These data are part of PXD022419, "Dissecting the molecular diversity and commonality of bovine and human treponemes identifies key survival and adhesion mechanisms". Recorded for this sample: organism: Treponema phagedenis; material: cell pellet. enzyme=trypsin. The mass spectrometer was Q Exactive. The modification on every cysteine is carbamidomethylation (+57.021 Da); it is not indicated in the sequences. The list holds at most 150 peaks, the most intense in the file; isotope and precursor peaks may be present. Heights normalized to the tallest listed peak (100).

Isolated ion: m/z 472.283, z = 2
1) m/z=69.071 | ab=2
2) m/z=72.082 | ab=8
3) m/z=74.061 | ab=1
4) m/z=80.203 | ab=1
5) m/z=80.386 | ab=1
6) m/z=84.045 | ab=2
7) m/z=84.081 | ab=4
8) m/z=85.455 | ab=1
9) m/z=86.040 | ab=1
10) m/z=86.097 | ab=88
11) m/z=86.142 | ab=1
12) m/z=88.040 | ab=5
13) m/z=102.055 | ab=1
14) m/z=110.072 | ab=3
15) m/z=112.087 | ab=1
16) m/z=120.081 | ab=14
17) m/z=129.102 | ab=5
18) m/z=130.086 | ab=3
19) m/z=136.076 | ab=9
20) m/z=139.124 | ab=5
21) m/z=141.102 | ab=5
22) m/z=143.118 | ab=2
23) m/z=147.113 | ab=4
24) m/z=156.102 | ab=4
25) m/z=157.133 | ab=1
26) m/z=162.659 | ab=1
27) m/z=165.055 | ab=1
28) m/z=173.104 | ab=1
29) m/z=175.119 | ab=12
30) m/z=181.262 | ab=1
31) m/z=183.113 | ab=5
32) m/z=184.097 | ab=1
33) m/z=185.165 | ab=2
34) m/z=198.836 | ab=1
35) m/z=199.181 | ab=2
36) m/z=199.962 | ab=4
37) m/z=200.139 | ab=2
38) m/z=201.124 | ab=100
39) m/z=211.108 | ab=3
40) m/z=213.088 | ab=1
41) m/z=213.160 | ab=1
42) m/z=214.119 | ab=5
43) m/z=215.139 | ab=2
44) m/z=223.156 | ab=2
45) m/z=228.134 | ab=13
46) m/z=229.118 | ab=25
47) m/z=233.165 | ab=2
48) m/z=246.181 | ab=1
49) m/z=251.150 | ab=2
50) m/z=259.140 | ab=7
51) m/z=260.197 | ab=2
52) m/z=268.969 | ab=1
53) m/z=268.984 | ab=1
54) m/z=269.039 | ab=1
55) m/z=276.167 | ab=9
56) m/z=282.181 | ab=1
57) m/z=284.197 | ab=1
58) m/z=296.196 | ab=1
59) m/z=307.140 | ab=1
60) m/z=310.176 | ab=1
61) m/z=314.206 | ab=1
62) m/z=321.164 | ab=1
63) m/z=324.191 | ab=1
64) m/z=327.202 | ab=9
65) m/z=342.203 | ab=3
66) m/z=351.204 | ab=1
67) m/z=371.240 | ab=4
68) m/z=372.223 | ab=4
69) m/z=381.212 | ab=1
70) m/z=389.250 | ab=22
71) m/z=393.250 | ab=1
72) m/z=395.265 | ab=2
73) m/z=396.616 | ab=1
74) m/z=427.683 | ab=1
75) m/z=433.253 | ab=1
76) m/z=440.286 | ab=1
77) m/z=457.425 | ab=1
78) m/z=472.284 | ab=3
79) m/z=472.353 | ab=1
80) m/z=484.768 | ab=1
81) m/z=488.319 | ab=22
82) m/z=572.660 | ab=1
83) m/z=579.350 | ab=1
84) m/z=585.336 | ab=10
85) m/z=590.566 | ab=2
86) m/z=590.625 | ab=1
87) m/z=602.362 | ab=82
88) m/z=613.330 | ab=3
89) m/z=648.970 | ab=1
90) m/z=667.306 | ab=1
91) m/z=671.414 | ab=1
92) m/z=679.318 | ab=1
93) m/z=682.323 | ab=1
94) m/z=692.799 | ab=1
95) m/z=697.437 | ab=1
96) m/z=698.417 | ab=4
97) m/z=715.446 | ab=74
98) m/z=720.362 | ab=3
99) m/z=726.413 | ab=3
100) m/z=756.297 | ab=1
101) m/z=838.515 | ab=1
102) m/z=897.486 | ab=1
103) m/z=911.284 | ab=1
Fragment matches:
ion	m/z
y1	175.119
y2	276.167
y3	389.250
y4	488.319
y5	602.362
y6	715.446
b2	229.118
b3	342.203
y2-NH3	259.140
y3-H2O	371.240
y3-NH3	372.223
y5-NH3	585.336
y6-H2O	697.437
y6-NH3	698.417
b2-H2O	211.108
b3-H2O	324.191
a1	88.040
a2	201.124
a3	314.206
precursor++	472.284
internal VI-CO	185.165
internal IN-CO	200.139
internal VI	213.160
internal NV	214.119
internal IT	215.139
internal IN	228.134
internal INV	327.202
internal IINV	440.286
Imm-V	72.082
Imm-T	74.061
Imm-L/I	86.097
Imm-R-NH3	112.087
Peptide call: DIINVITR
Posterior probability: 0.99
Also possible: none
Mods: none
Chemical formula: C41H74N12O13
Calculated monoisotopic mass: 942.5498 Da
Explained intensity: 80%
Bonds covered: 6 of 7
Precursor neutral mass: 942.551 Da
Order not shown by the fragments: D1-I2